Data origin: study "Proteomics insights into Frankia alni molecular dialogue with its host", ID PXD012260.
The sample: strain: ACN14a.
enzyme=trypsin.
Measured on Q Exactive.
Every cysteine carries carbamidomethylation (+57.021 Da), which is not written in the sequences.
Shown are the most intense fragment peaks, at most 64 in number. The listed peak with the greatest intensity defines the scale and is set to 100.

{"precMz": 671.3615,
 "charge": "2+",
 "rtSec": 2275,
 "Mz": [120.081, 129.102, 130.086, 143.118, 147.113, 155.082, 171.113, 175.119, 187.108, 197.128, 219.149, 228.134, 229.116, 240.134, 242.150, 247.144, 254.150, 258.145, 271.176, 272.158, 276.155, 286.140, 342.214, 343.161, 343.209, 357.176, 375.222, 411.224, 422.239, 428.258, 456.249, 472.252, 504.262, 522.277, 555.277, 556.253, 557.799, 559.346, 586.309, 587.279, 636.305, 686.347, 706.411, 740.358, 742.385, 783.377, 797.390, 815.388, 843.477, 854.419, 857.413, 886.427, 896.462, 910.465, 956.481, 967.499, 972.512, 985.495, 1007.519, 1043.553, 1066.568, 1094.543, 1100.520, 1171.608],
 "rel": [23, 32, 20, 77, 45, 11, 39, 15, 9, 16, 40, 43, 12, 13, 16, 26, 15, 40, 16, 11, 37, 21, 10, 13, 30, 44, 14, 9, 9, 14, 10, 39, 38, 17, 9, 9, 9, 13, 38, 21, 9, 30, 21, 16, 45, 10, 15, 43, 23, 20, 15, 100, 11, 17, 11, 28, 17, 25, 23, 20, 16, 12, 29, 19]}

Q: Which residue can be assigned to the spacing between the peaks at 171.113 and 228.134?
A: The residue matching the gap of 57.021 is glycine (G), residue mass 57.021.

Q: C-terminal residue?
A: K = lysine.

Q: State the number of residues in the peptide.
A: 13 residues long.

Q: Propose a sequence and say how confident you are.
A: GLGAAEHFALVEK
Match confidence: 0.99
Other possibilities: -

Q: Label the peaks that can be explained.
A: Imm-F at 120.08 | y1-H2O at 129.10 | y1-NH3 at 130.09 | a2 at 143.12 | y1 at 147.11 | b2 at 171.11 | b3 at 228.13 | VE internal at 229.12 | LGA internal at 242.15 | y2-H2O at 258.15 | y2 at 276.16 | y3 at 375.22 | y7++ at 422.24 | y9++ at 522.28 | y10++ at 557.80 | y5 at 559.35 | y11++ at 586.31 | b7 at 636.31 | y6 at 706.41 | b8 at 783.38 | y7 at 843.48 | b9 at 854.42 | b10 at 967.50 | y8 at 972.51 | y9 at 1043.55 | b11 at 1066.57 | y11 at 1171.61
Probable second peptide in the scan: VFSPGLNAYGSTK [z=2] - b2 at 247.14 | y5 at 555.28 | y7 at 740.36 | y9 at 910.47 | y10 at 1007.52 | y11 at 1094.54